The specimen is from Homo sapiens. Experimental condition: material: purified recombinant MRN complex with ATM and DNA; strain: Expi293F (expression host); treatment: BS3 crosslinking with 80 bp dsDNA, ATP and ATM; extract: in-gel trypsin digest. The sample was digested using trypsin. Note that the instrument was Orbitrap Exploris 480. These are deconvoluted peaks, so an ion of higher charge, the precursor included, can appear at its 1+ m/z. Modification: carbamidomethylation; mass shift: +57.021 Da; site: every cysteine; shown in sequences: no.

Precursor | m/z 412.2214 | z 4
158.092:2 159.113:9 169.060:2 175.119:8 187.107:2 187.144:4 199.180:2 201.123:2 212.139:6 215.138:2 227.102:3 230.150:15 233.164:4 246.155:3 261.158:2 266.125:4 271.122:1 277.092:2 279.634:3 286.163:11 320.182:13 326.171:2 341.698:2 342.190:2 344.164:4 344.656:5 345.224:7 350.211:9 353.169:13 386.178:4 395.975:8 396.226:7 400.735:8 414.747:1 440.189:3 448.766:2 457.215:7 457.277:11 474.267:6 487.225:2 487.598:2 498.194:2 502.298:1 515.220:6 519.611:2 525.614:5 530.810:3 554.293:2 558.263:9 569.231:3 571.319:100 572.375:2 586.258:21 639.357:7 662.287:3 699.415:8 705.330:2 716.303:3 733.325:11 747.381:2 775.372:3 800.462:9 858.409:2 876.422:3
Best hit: ANRDEFLTKPEVAR [near certain, 99%]
Modified residues: none; Chemical formula: C71H116N22O23; Calculated monoisotopic mass: 1644.8584 Da; Precursor error: -1.1 ppm; Share of listed intensity explained: 75%; Cleavages seen: 13 of 13; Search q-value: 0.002; Protein's organism: Homo sapiens
Fragment matches: 175.119 (y(1)), 246.155 (y(2)), 345.224 (y(3)), 474.267 (y(4)), 571.319 (y(5)), 286.163 (y(5)^2+), 699.415 (y(6)), 350.211 (y(6)^2+), 800.462 (y(7)), 400.735 (y(7)^2+), 457.277 (y(8)^2+), 530.810 (y(9)^2+), 487.598 (y(12)^3+), 525.614 (y(13)^3+), 342.190 (b(3)), 457.215 (b(4)), 586.258 (b(5)), 733.325 (b(6)), 554.293 (y(5)-NH3), 341.698 (y(6)-NH3^2+), 448.766 (y(8)-NH3^2+), 169.060 (b(2)-NH3), 440.189 (b(4)-NH3), 569.231 (b(5)-NH3), 716.303 (b(6)-NH3), 158.092 (a(2)), 558.263 (a(5)), 705.330 (a(6)), 187.144 (int LT-CO), 212.139 (int TK-H2O), 215.138 (int LT), 227.102 (int PE), 230.150 (int TK), 233.164 (int FL-CO), 261.158 (int FL), 326.171 (int PEV), 386.178 (int NRD), 515.220 (int NRDE)